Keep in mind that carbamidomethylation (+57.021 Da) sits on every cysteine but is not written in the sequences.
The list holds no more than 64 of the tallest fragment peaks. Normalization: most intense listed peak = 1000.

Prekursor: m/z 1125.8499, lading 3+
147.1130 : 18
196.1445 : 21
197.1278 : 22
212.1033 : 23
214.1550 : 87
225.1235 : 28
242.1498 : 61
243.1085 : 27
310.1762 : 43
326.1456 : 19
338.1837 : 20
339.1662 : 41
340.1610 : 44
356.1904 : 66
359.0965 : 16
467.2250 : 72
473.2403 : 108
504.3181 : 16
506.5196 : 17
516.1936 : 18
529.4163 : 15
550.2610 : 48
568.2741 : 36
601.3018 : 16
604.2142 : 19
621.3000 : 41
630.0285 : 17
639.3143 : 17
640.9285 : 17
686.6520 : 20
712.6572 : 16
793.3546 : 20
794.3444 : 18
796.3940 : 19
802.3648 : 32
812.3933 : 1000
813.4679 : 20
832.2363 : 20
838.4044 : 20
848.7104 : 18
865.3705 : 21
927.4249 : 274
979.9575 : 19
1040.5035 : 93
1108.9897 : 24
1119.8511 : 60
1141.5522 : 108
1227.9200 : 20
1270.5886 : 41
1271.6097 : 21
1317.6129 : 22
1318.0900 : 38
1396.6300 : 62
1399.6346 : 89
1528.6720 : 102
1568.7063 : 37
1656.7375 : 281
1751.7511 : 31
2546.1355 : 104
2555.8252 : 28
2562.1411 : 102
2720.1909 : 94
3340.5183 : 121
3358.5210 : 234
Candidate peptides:
1. QLNQTASAPNHTADNGVGAEEETLDPNQYYK, almost certain, 99%
Mods: none
Bonds covered: 16 of 30
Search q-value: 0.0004
Protein's organism: Mus musculus
Precursor neutral mass: 3374.528 Da
Order not fixed by the main ion series: Q1-L2, Q4-A6, S7-A8, P9-V17, G18-A19, P26-N27
Matched peaks:
y(1): 147.1130
internal PN: 212.1033
a(2): 214.1550
b(2)-NH3: 225.1235
b(2): 242.1498
internal NQ: 243.1085
y(2): 310.1762
b(3)-H2O: 338.1837
b(3)-NH3: 339.1662
internal PNQ: 340.1610
b(3): 356.1904
b(4)-NH3: 467.2250
y(3): 473.2403
b(5)-NH3: 568.2741
y(4): 601.3018
b(6)-NH3: 639.3143
b(8)-H2O: 796.3940
b(16)-NH3 2+: 802.3648
y(6): 812.3933
y(7): 927.4249
b(20)-H2O 2+: 979.9575
y(8): 1040.5035
b(22)-H2O 2+: 1108.9897
precursor-H2O 3+: 1119.8511
y(9): 1141.5522
y(10): 1270.5886
b(13)-NH3: 1317.6129
y(11): 1399.6346
y(12): 1528.6720
y(14): 1656.7375
b(25)-H2O: 2546.1355
y(23): 2562.1411
y(25): 2720.1909

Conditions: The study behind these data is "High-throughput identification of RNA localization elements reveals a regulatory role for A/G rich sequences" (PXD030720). Species: Mus musculus. Conditions of this sample: material: RNA pull-down eluate from differentiated neuronal cell lysate; extract: desthiobiotinylated RNA affinity purification. The digestion used trypsin. Note that the instrument was Q Exactive HF. Fragments with a clear isotope pattern were recalculated as singly charged ions.